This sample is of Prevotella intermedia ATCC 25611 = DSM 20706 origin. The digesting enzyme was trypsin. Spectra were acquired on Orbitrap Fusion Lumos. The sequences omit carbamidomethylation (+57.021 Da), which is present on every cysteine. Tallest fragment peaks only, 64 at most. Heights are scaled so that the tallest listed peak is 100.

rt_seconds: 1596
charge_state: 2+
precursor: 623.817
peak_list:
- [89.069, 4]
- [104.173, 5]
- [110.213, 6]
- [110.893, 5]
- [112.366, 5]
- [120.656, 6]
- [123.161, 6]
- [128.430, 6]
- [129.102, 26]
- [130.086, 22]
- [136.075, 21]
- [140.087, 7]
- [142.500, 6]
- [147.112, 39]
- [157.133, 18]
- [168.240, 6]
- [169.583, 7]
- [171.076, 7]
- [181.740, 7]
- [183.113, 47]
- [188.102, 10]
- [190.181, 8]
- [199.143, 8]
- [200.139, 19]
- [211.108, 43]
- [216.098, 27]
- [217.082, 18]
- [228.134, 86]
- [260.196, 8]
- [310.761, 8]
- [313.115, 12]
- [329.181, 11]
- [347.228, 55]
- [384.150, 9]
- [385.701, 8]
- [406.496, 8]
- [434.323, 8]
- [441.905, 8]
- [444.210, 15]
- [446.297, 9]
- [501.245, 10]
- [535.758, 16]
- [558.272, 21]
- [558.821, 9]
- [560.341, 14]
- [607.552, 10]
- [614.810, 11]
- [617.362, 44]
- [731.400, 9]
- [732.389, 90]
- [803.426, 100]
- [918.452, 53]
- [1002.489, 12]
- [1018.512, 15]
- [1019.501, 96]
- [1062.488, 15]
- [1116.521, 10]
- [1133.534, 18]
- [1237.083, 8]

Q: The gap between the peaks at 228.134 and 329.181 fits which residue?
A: The gap is 101.047, which matches threonine (T), residue mass 101.048.

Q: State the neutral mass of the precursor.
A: 1245.619 Da. Working: subtract the proton mass 1.00728 from the m/z, then multiply by 2.

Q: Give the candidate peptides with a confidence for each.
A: LNTDAN(deam)GNVSIK
Est. probability: 99%

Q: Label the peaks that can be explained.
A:
y1: 147.112
y2: 260.196
y3: 347.228
y4: 446.297
y5: 560.341
y6: 617.362
y7: 732.389
y8: 803.426
y9: 918.452
y10: 1019.501
y11: 1133.534
b2: 228.134
b3: 329.181
b4: 444.210
y1-H2O: 129.102
y1-NH3: 130.086
y10-H2O²⁺: 501.245
y11-NH3: 1116.521
y11-H2O²⁺: 558.272
b2-NH3: 211.108
a2: 200.139
precursor-H2O²⁺: 614.810
int(NT-CO): 188.102
int(NT): 216.098
int(TD): 217.082

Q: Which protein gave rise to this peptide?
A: Alpha-2-macroglobulin (CLI71_08720, A0A2A6EEH8), residues 1119 to 1130; it is shared, with other genes numbering 13.

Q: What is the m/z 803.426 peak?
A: For m/z 803.426, the assignment is y8: the last 8 residues (ANGNVSIK), charge 1+.

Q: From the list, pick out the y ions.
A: y1, y2, y3, y4, y5, y6, y7, y8, y9, y10 and y11.

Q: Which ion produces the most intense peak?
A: It is y8 at m/z 803.426: the last 8 residues (ANGNVSIK), charge 1+.